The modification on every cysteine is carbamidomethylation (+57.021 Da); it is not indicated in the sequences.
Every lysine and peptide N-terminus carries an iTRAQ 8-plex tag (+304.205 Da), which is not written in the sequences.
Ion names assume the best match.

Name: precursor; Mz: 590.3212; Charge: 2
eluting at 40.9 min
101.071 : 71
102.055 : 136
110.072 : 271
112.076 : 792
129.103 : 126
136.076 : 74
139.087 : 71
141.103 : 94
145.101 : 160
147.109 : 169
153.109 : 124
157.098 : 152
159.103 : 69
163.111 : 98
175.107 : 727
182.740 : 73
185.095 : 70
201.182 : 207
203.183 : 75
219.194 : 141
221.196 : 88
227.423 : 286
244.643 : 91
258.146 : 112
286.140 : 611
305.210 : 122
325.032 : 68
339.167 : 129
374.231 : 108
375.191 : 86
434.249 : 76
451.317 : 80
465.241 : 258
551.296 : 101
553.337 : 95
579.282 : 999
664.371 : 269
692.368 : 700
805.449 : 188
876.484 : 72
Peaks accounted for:
| m/z | ion |
|---|---|
| 579.282 | b2+ |
| 692.368 | b3+ |
| 664.371 | a3+ |
| 465.241 | b1+ |
| 805.449 | b4+ |
| 102.055 | immonium E |
| 305.210 | intact tag |
| 551.296 | a2+ |
| 244.643 | y4++ |
| 375.191 | y3+ |
| 876.484 | b5+ |
Ranked matches:
#1 CNLIAER (95%)
Modified residues: only the fixed ones; Molecular formula: C42[13C]7H86N15[15N]O15S; Theoretical neutral mass: 1178.6384 Da; Explained intensity: 37%; Bonds covered: 5 of 6; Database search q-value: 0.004

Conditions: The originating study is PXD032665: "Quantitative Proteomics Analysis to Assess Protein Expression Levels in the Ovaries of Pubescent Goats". The sample comes from Capra hircus. The sample: strain: Anhui white goat; material: ovary; itraq mix: prepubertal and pubertal ovaries. Digestion enzyme: trypsin. For these measurements the instrument was Q Exactive HF.